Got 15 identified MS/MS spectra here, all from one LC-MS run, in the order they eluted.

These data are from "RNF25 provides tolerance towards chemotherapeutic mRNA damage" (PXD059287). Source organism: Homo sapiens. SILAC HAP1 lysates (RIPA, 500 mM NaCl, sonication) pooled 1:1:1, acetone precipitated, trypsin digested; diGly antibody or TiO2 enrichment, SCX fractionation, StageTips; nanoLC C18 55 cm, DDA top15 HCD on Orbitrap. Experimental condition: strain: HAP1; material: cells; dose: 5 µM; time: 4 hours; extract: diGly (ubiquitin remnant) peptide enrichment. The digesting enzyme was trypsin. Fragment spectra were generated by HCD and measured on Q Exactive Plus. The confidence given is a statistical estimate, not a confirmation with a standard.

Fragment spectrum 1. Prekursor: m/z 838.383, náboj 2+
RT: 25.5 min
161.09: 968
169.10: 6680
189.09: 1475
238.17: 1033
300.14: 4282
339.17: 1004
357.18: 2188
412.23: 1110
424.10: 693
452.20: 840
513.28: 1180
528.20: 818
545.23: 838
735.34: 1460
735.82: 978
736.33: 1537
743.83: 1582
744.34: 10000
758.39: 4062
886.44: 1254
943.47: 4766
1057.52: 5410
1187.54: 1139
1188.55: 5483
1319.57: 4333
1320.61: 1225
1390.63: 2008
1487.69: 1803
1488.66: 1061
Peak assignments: 238.17 is y2+, 412.23 is y4+, 513.28 is y5+, 758.39 is y8+, 886.44 is y9+, 943.47 is y10+, 1057.52 is y11+, 1188.55 is y12+, 1319.57 is y13+, 1390.63 is y14+, 1487.69 is y15+, 744.34 is y15++, 189.09 is b2+, 357.18 is b4+, 735.34 is y15-H2O++, 735.82 is y15-NH3++, 339.17 is b4-H2O+, 161.09 is a2+, 169.10 is internal PA, 300.14 is internal PAM, 545.23 is internal PAMMN, 736.33 is y15-NH3++ isotope
Call: STPAMMNGQGSTTSSSK(+4.03), 99%

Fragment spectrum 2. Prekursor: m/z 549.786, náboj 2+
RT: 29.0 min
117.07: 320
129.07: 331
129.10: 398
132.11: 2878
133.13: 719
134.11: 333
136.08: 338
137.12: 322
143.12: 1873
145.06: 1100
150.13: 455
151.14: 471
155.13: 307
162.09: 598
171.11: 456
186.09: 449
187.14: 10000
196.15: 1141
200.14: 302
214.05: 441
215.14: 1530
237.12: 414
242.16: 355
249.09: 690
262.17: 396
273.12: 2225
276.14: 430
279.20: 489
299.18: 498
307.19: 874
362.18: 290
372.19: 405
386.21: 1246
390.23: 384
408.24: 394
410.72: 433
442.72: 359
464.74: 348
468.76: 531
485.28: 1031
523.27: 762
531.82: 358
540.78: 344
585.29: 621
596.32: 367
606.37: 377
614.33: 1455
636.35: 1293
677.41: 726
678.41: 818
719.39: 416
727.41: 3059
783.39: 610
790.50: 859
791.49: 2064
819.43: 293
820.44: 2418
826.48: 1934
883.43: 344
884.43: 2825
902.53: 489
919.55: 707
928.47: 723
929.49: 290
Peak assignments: 151.14 is y1+, 279.20 is y2+, 408.24 is y3+, 523.27 is y4+, 636.35 is y5+, 783.39 is y6+, 884.43 is y7+, 442.72 is y7++, 215.14 is b2+, 133.13 is y1-H2O+, 134.11 is y1-NH3+, 262.17 is y2-NH3+, 390.23 is y3-H2O+, 719.39 is y6-CH4SO+, 820.44 is y7-CH4SO+, 410.72 is y7-CH4SO++, 187.14 is a2+, 540.78 is prec-H2O++, 362.18 is internal ITM(+15.99)
Call: TITM(+15.99)LDEQK(+4.03), 99%

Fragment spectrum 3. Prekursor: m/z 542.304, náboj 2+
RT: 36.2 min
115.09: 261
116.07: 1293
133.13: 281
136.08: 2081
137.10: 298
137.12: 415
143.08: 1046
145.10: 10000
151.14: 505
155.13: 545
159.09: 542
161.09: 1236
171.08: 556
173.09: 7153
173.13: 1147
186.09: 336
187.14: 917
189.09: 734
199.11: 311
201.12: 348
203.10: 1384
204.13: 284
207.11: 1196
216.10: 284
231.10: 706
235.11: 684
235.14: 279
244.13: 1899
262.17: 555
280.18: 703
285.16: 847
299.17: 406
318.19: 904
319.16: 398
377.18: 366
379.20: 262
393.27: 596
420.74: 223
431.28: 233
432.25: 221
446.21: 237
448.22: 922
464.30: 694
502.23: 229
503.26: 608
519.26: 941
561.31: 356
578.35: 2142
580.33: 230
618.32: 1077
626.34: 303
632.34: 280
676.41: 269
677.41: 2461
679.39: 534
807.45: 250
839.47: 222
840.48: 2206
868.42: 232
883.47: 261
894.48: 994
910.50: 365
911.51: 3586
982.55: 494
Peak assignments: 151.14 is y1+, 280.18 is y2+, 393.27 is y3+, 464.30 is y4+, 578.35 is y5+, 677.41 is y6+, 840.48 is y7+, 420.74 is y7++, 911.51 is y8+, 982.55 is y9+, 173.09 is b2+, 244.13 is b3+, 133.13 is y1-H2O+, 262.17 is y2-H2O+, 894.48 is y8-NH3+, 145.10 is a2+, 115.09 is internal AA-CO, 143.08 is internal AA, 186.09 is internal NA, 207.11 is internal AY-CO, 235.11 is internal AY, 285.16 is internal VNA, 299.17 is internal NAI, 377.18 is internal YVN, 448.22 is internal AYVN, 136.08 is immonium Y
Call: TAAYVNAIEK(+4.03), 99%

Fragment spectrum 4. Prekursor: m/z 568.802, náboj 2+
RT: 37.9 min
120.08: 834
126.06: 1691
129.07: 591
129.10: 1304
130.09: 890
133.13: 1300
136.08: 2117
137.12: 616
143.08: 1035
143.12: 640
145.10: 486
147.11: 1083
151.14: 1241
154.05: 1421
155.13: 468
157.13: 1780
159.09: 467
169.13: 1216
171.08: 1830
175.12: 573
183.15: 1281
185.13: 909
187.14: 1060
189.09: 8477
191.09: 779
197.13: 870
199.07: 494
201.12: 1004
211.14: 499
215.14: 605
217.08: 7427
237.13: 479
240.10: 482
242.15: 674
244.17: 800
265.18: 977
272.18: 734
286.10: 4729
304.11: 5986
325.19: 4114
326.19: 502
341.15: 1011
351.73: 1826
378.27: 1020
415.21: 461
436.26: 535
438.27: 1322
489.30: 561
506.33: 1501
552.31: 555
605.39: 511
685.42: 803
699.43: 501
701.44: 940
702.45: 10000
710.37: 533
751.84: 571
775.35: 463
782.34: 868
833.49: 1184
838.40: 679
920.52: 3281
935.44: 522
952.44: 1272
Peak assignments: 151.14 is y1+, 265.18 is y2+, 378.27 is y3+, 506.33 is y4+, 702.45 is y6+, 351.73 is y6++, 833.49 is y7+, 920.52 is y8+, 217.08 is b2+, 304.11 is b3+, 133.13 is y1-H2O+, 489.30 is y4-NH3+, 685.42 is y6-NH3+, 199.07 is b2-H2O+, 286.10 is b3-H2O+, 189.09 is a2+, 169.13 is internal PV-CO, 197.13 is internal PV, 242.15 is internal QL, 325.19 is internal PVQ, 438.27 is internal PVQL
Call: SESMPVQLNK(+4.03), 99%

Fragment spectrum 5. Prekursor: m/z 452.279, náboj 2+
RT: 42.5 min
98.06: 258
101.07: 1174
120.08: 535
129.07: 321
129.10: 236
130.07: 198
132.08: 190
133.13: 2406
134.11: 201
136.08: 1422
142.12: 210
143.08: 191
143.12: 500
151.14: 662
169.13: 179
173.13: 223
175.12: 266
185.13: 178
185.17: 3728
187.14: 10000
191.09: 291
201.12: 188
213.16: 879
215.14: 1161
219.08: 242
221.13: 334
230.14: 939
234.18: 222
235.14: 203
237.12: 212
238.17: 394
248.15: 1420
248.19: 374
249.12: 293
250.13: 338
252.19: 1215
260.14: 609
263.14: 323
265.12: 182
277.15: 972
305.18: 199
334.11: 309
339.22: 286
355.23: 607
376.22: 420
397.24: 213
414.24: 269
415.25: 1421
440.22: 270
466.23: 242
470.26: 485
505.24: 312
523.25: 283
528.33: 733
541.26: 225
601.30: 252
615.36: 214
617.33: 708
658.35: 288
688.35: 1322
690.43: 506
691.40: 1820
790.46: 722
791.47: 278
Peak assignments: 151.14 is y1+, 252.19 is y2+, 415.25 is y3+, 528.33 is y4+, 691.40 is y5+, 790.46 is y6+, 213.16 is b2+, 376.22 is b3+, 133.13 is y1-H2O+, 134.11 is y1-NH3+, 234.18 is y2-H2O+, 397.24 is y3-H2O+, 185.17 is a2+, 440.22 is internal YLY, 136.08 is immonium Y
Call: IVYLYTK(+4.03), 99%

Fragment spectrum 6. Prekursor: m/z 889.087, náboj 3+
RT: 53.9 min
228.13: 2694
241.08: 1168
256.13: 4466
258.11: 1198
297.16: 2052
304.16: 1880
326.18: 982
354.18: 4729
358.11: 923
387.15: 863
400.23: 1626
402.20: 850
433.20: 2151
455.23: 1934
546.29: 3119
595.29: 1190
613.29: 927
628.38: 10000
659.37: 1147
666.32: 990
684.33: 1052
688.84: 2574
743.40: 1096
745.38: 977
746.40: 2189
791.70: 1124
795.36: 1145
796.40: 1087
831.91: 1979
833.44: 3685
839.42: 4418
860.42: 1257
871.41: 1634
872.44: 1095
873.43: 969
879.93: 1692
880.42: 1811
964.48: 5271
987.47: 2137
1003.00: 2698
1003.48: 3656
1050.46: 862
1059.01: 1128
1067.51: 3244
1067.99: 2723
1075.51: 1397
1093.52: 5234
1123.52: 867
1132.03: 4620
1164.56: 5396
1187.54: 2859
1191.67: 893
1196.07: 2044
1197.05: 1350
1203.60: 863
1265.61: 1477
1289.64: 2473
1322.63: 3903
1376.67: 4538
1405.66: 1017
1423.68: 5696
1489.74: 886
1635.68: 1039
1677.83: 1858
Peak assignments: 628.38 is y6+, 743.40 is y7+, 872.44 is y8+, 987.47 is y9+, 1289.64 is y12+, 1376.67 is y13+, 688.84 is y13++, 1489.74 is y14+, 745.38 is y14++, 1677.83 is y16+, 839.42 is y16++, 1003.00 is y18++, 1067.51 is y19++, 1132.03 is y20++, 1196.07 is y21++, 402.20 is b4+, 400.23 is y4-H2O+, 879.93 is y17-H2O++, 1059.01 is y19-NH3++, 1123.52 is y20-NH3++, 1187.54 is y21-NH3++, 256.13 is b3-H2O+, 228.13 is internal VQ, 258.11 is internal QE, 358.11 is internal EC[+125.0477], 387.15 is internal QEE
Call: SSVQEEC[+125.0477]VSTISSSKDEDPLAATR via the M+1 peak, 90%

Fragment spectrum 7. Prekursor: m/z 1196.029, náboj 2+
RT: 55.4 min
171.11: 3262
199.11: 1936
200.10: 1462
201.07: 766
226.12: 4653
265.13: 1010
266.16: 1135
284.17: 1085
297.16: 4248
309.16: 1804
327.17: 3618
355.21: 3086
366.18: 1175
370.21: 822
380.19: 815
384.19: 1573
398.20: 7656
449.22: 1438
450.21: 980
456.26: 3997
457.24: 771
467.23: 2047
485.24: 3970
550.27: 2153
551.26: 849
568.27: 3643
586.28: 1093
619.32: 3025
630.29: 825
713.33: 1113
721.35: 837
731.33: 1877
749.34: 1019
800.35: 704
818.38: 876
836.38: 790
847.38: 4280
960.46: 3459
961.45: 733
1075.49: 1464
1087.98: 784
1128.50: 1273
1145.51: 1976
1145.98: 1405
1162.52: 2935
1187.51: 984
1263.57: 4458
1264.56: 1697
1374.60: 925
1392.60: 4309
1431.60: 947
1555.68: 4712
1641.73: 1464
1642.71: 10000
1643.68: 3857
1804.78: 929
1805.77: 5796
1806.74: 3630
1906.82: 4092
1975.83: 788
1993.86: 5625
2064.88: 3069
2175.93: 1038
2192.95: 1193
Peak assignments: 284.17 is y2+, 355.21 is y3+, 456.26 is y4+, 619.32 is y5+, 847.38 is y6+, 960.46 is y7+, 1075.49 is y8+, 1162.52 is y9+, 1263.57 is y10+, 1392.60 is y11+, 1555.68 is y12+, 1642.71 is y13+, 1805.77 is y14+, 1906.82 is y15+, 1993.86 is y16+, 2064.88 is y17+, 2192.95 is y18+, 1145.51 is y19++, 199.11 is b2+, 327.17 is b3+, 398.20 is b4+, 485.24 is b5+, 586.28 is b6+, 749.34 is b7+, 836.38 is b8+, 1128.50 is b10+, 1431.60 is b13+, 266.16 is y2-H2O+, 1374.60 is y11-H2O+, 1975.83 is y16-H2O+, 2175.93 is y18-NH3+, 1087.98 is y18-H2O++, 309.16 is b3-H2O+, 380.19 is b4-H2O+, 467.23 is b5-H2O+, 568.27 is b6-H2O+, 731.33 is b7-H2O+, 818.38 is b8-H2O+, 171.11 is a2+, 370.21 is a4+, 457.24 is a5+, 1187.51 is prec-NH3++, 200.10 is internal QA, 226.12 is internal PQ, 297.16 is internal PQA, 384.19 is internal PQAS
Call: TPQASTYSYETSDLC[+125.0477]YTAEK[+8.0142], 90%

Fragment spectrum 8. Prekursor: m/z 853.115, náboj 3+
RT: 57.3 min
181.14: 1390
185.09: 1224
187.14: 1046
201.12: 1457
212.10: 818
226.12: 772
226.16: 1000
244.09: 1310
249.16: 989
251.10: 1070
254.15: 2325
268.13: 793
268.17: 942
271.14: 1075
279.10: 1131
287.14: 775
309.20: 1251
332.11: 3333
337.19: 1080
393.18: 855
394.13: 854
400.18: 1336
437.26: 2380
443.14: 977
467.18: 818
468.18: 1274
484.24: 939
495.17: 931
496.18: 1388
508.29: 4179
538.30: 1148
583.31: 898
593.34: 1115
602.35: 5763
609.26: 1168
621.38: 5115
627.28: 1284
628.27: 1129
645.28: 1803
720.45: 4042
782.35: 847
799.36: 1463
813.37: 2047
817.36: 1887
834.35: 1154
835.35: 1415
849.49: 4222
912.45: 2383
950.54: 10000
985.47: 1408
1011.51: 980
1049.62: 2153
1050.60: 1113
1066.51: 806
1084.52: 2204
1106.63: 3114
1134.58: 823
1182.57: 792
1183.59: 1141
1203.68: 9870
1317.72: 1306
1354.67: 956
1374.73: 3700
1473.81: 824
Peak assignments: 181.14 is y1+, 309.20 is y2+, 437.26 is y3+, 508.29 is y4+, 621.38 is y5+, 720.45 is y6+, 849.49 is y7+, 950.54 is y8+, 1049.62 is y9+, 1106.63 is y10+, 1203.68 is y11+, 602.35 is y11++, 1317.72 is y12+, 1374.73 is y13+, 1473.81 is y14+, 817.36 is b9+, 985.47 is b11+, 1084.52 is b12+, 1183.59 is b13+, 1354.67 is b15+, 593.34 is y11-H2O++, 799.36 is b9-H2O+, 1066.51 is b12-H2O+, 185.09 is internal PS, 201.12 is internal VT, 212.10 is internal NP, 254.15 is internal PGV, 268.17 is internal PAV, 271.14 is internal VGN, 400.18 is internal PSTN, 484.24 is internal PGVTE, 538.30 is internal PAVVGN, 583.31 is internal PGVTEV
Call: TAPSTNSSAPAVVGNPGVTEVLAQQR(+6.02), 99%

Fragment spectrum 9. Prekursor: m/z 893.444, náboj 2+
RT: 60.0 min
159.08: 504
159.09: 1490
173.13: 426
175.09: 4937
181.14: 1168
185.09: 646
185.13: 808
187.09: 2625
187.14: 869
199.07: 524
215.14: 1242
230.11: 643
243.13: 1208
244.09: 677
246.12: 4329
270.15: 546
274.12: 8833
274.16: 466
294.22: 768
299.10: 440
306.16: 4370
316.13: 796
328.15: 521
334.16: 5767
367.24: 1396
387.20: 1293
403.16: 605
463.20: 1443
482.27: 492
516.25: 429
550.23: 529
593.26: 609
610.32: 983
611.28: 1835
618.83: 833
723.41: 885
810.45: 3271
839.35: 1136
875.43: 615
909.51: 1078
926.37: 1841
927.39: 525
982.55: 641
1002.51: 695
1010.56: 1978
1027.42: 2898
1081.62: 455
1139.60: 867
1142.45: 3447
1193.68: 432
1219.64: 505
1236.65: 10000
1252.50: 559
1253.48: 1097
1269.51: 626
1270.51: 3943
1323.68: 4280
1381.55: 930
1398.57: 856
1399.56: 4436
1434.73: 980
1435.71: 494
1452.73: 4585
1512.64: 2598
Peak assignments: 181.14 is y1+, 367.24 is y3+, 482.27 is y4+, 723.41 is y6+, 810.45 is y7+, 909.51 is y8+, 1010.56 is y9+, 1139.60 is y10+, 1236.65 is y11+, 618.83 is y11++, 1323.68 is y12+, 1452.73 is y13+, 334.16 is b2+, 463.20 is b3+, 550.23 is b4+, 1219.64 is y11-NH3+, 610.32 is y11-NH3++, 1434.73 is y13-H2O+, 1435.71 is y13-NH3+, 306.16 is a2+, 185.09 is internal SP, 316.13 is internal WE, 328.15 is internal PET, 403.16 is internal WES, 159.09 is immonium W
Call: FWESPETVSQLDSVR(+6.02), 99%

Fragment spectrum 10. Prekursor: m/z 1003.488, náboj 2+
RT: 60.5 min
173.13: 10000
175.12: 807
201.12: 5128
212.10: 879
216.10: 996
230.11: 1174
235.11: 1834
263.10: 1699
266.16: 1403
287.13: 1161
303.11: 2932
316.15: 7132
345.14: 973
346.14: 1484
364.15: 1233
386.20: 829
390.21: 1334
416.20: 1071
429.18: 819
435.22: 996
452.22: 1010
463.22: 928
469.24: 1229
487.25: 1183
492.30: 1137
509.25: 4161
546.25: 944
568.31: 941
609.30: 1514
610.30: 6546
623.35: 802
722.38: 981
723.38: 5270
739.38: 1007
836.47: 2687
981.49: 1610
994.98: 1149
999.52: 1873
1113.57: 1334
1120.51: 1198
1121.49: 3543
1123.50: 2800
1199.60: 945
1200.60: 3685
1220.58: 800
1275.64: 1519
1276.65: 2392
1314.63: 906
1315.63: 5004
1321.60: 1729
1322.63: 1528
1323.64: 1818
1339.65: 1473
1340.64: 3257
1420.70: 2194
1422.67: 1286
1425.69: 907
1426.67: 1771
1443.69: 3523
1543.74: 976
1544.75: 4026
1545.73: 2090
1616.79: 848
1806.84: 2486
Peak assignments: 266.16 is y2+, 609.30 is y6+, 722.38 is y7+, 1314.63 is y12+, 1543.74 is y14+, 201.12 is b2+, 316.15 is b3+, 463.22 is b4+, 1425.69 is y13-NH3+, 546.25 is b5-H2O+, 173.13 is a2+, 435.22 is a4+, 994.98 is prec-NH3++, 216.10 is internal TGG, 345.14 is internal TQD, 346.14 is internal DFT-H2O, 364.15 is internal DFT
Call: TVDFTQDSNYLLTGGQDK(+4.03), 85%

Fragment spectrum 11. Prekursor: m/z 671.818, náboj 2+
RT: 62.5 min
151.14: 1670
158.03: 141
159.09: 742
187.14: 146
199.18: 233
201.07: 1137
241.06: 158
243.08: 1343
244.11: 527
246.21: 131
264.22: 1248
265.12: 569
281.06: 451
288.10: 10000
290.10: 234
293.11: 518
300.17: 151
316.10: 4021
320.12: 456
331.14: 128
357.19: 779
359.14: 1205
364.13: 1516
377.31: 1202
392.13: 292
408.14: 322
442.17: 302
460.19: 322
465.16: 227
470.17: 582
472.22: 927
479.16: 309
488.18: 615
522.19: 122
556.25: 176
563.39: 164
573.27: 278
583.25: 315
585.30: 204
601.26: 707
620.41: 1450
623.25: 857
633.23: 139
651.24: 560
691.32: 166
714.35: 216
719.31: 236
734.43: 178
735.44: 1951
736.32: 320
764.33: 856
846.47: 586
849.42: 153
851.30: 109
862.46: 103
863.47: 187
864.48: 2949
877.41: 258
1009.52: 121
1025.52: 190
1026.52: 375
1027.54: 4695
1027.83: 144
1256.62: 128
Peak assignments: 151.14 is y1+, 264.22 is y2+, 377.31 is y3+, 563.39 is y4+, 620.41 is y5+, 735.44 is y6+, 864.48 is y7+, 1027.54 is y8+, 316.10 is b2+, 479.16 is b3+, 246.21 is y2-H2O+, 846.47 is y7-H2O+, 1009.52 is y8-H2O+, 288.10 is a2+, 244.11 is internal GW, 265.12 is internal YE-CO, 293.11 is internal YE, 300.17 is internal WL, 357.19 is internal GWL, 359.14 is internal DGW, 364.13 is internal C[+125.0477]Y-CO, 392.13 is internal C[+125.0477]Y, 408.14 is internal YED, 465.16 is internal YEDG, 472.22 is internal DGWL, 488.18 is internal EDGW, 159.09 is immonium W
Call: SC[+125.0477]YEDGWLIK[+4.0251], 90%

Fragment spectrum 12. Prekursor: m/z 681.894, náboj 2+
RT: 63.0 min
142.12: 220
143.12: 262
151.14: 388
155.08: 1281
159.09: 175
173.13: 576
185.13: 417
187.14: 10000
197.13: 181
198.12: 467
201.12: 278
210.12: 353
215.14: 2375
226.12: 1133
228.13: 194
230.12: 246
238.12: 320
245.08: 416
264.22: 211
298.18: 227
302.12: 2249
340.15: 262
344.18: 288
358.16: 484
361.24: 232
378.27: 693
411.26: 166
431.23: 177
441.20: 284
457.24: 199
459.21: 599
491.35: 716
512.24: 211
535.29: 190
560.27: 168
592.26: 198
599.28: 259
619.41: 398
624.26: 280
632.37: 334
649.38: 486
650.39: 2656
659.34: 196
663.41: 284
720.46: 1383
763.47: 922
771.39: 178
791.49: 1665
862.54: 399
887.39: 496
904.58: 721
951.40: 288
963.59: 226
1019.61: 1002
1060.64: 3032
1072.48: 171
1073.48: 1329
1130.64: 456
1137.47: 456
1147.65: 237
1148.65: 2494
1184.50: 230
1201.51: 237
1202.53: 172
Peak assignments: 151.14 is y1+, 264.22 is y2+, 378.27 is y3+, 491.35 is y4+, 619.41 is y5+, 720.46 is y6+, 791.49 is y7+, 904.58 is y8+, 1019.61 is y9+, 1148.65 is y10+, 215.14 is b2+, 344.18 is b3+, 459.21 is b4+, 361.24 is y3-NH3+, 1130.64 is y10-H2O+, 197.13 is b2-H2O+, 441.20 is b4-H2O+, 187.14 is a2+, 185.13 is internal LA, 228.13 is internal LN, 230.12 is internal TQ, 245.08 is internal ED, 340.15 is internal IED-H2O, 358.16 is internal IED, 457.24 is internal TQLN
Call: TIEDLATQLNLK(+4.03), 99%

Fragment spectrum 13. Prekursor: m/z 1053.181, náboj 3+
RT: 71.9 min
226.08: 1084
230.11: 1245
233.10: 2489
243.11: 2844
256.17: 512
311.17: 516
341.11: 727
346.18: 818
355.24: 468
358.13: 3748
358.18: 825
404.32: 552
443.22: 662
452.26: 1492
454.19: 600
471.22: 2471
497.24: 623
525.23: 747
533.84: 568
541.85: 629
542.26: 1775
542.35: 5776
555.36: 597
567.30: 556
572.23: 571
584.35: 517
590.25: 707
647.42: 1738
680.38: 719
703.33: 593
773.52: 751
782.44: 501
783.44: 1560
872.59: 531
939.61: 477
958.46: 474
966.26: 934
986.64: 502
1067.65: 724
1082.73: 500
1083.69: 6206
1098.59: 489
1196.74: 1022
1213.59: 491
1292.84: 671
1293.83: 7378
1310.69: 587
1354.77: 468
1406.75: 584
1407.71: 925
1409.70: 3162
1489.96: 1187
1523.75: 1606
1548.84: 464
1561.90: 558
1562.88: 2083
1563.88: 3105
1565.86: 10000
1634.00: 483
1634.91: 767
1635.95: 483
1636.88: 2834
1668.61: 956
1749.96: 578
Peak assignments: 404.32 is y3+, 773.52 is y7+, 872.59 is y8+, 986.64 is y9+, 1083.69 is y10+, 542.35 is y10++, 1293.83 is y12+, 647.42 is y12++, 1489.96 is y14+, 233.10 is b2+, 346.18 is b3+, 590.25 is b5+, 703.33 is b6+, 1668.61 is b15+, 533.84 is y10-NH3++, 572.23 is b5-H2O+, 311.17 is internal PNV
Call: TMLEDLGM(+15.99)DDEGDDDPVPLPNVNAAILK(+8.01)K(+8.01), 90%

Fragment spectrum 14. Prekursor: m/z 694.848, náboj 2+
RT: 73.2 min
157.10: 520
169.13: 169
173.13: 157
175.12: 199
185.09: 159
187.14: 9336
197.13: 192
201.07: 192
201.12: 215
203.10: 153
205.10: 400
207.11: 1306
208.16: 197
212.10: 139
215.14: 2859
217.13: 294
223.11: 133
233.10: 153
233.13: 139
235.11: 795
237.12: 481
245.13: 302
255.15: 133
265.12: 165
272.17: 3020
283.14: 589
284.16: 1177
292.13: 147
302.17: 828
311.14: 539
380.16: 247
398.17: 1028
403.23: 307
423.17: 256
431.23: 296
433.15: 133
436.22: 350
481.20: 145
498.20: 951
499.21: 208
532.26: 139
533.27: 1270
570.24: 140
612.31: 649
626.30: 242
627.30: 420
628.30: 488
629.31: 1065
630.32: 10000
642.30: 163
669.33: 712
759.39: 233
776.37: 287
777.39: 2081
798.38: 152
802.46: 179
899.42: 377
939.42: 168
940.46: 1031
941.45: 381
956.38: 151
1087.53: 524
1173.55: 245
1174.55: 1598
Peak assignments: 208.16 is y2+, 436.22 is y3+, 533.27 is y4+, 630.32 is y5+, 777.39 is y6+, 940.46 is y7+, 1087.53 is y8+, 1174.55 is y9+, 215.14 is b2+, 302.17 is b3+, 197.13 is b2-H2O+, 284.16 is b3-H2O+, 431.23 is b4-H2O+, 187.14 is a2+, 173.13 is internal LS-CO, 201.12 is internal LS, 207.11 is internal SF-CO, 217.13 is internal FP-CO, 235.11 is internal SF, 245.13 is internal FP, 283.14 is internal FY-CO, 311.14 is internal FY, 380.16 is internal SFY-H2O, 398.17 is internal SFY, 423.17 is internal PPC[+125.0477], 570.24 is internal FPPC[+125.0477]
Call: TLSFYFPPC[+125.0477]GK[+4.0251], 90%

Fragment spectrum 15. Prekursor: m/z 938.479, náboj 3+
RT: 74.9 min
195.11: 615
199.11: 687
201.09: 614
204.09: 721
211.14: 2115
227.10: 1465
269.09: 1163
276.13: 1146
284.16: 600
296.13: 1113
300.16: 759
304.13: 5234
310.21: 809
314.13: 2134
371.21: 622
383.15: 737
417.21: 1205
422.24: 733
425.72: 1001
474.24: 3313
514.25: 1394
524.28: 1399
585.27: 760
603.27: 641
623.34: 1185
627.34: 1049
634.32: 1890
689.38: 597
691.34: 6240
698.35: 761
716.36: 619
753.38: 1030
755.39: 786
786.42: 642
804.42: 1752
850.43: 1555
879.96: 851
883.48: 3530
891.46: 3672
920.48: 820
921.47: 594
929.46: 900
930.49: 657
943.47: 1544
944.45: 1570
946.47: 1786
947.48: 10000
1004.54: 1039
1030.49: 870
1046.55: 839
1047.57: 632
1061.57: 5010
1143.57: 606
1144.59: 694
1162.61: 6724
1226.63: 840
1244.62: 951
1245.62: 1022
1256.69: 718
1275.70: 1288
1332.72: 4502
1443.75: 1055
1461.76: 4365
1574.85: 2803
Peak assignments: 753.38 is y7+, 850.43 is y8+, 425.72 is y8++, 947.48 is y9+, 474.24 is y9++, 1046.55 is y10+, 1256.69 is y12+, 201.09 is b2+, 514.25 is b5+, 627.34 is b6+, 755.39 is b7+, 1030.49 is b10+, 1143.57 is b11+, 1244.62 is b12+, 689.38 is y7-CH4SO+, 786.42 is y8-CH4SO+, 929.46 is y9-H2O+, 883.48 is y17-H2O++, 383.15 is b4-H2O+, 1226.63 is b12-H2O+, 296.13 is internal PES-H2O, 310.21 is internal PIV, 314.13 is internal PES, 623.34 is internal PESPIV, 1245.62 is b12+ isotope
Call: EAEALLQSMGLTPESPIVPPPM(+15.99)SPSSK(+4.03), 90%